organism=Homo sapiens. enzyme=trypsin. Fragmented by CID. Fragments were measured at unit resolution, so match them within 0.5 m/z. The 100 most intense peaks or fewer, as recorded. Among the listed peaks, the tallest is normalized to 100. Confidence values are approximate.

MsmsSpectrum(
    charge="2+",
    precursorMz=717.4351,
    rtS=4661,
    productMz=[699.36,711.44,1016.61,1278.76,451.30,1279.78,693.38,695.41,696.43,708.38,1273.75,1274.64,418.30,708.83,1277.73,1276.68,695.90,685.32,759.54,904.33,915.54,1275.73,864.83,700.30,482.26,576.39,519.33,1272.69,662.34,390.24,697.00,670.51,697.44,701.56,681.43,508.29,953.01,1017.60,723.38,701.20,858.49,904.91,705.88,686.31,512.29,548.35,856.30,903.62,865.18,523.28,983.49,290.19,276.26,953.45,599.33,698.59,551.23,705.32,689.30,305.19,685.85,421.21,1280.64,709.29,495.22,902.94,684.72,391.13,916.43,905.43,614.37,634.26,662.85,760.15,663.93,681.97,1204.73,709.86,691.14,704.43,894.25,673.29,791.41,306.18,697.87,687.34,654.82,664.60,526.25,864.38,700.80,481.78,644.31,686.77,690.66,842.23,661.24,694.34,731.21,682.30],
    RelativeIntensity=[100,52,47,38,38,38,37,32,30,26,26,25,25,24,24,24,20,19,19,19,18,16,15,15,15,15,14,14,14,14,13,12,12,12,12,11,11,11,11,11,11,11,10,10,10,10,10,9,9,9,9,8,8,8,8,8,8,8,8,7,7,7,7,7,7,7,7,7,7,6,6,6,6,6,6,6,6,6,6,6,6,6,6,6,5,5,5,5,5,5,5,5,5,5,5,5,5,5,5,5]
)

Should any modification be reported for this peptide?
Yes, it carries a TMTpro tag on the N-terminus and a TMTpro tag on K7.

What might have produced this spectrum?
[+304.2071]-LTGFPYK[+304.2071], confident

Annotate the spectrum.
- a1, 390.24
- b1, 418.30
- y1, 451.30
- b2, 519.33
- a3, 548.35
- b3, 576.39
- y2, 614.37
- y3-H2O, 693.38
- a4, 695.41
- precursor-H2O++, 708.38
- y3, 711.44
- b4, 723.38
- y4, 858.49
- y5, 915.54
- y5 isotope, 916.43
- b6, 983.49
- y6, 1016.61
- y6 isotope, 1017.60